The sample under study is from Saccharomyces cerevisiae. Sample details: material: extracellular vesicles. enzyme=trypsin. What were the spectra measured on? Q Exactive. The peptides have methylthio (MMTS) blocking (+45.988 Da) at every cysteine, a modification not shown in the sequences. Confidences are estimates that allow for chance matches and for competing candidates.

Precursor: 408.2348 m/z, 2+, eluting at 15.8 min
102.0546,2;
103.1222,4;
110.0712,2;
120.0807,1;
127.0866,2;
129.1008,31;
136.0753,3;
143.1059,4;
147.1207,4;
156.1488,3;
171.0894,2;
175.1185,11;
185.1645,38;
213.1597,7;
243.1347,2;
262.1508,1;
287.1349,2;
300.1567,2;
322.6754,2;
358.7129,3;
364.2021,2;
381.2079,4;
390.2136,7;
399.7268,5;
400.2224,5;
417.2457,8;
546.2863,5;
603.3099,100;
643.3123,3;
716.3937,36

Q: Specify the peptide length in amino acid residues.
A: Peptide length = 7 residues.

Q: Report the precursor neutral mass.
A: 814.455 Da, i.e. (m/z − 1.00728) × 2.

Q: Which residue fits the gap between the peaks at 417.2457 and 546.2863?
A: The residue matching the gap of 129.0406 is glutamate (E), residue mass 129.0426.

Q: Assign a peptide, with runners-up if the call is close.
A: VLGELER, probability 99%

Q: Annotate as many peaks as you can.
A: immonium E = 102.0546, y(1) = 175.1185, a(2) = 185.1645, b(2) = 213.1597, int(EL) = 243.1347, y(2)-NH3 = 287.1349, int(LGE) = 300.1567, y(3)-NH3 = 400.2224, y(3) = 417.2457, y(4) = 546.2863, y(5) = 603.3099, y(6) = 716.3937

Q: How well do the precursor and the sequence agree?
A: m/z (calc) = 408.2347; error = +0.2 ppm.

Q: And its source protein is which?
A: NADPH dehydrogenase 2 (OYE2, Q03558), residues 269 to 275.

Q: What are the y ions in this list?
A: y1, y3, y4, y5 and y6.

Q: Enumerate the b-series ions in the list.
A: b2.